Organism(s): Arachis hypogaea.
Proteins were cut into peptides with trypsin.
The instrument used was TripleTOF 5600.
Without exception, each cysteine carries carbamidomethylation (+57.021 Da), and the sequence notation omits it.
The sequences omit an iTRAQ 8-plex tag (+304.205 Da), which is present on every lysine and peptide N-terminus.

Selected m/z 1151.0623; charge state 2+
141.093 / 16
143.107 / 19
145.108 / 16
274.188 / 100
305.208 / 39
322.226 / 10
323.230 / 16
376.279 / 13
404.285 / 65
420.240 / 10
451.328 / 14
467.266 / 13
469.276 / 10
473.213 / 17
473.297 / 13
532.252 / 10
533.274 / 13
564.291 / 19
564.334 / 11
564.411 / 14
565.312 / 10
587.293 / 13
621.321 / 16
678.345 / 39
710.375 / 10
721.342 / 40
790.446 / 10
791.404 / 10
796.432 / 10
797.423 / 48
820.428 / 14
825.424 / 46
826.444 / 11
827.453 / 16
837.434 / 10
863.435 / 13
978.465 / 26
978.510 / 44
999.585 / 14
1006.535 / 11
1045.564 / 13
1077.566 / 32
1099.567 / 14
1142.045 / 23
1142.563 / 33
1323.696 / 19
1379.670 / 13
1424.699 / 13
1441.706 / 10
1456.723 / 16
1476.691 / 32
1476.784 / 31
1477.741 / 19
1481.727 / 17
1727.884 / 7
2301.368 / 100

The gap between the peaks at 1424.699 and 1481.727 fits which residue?
For a gap of 57.028, the match is glycine (G), with residue mass 57.021.

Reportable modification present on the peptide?
None to report.

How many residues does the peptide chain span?
20 residues long.

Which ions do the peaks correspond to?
[(274.188, "y2 +VR"), (533.274, "y5 +SGD"), (721.342, "y7 +ST"), (820.428, "y8 +V"), (1077.566, "y11 +VTG"), (1379.670, "y14 +SNT"), (404.285, "b1 +V"), (621.321, "b3 +CG"), (678.345, "b4 +G"), (825.424, "b5 +F"), (1424.699, "b11"), (1481.727, "b12 +G"), (376.279, "a1"), (797.423, "a5"), (1142.563, "p-NH3²⁺")]

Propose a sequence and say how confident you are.
VCGGFPSNTVTGVSTSGDVR
Confidence in the match: 99%
Could also be: nothing close

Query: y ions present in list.
y2, y5, y7, y8, y11 and y14.

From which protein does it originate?
Basic 7S globulin (Ahy_B09g097769, A0A444XQ96), residues 119 to 138.

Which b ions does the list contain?
b1, b3, b4, b5, b11 and b12.

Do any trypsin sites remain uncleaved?
It has none.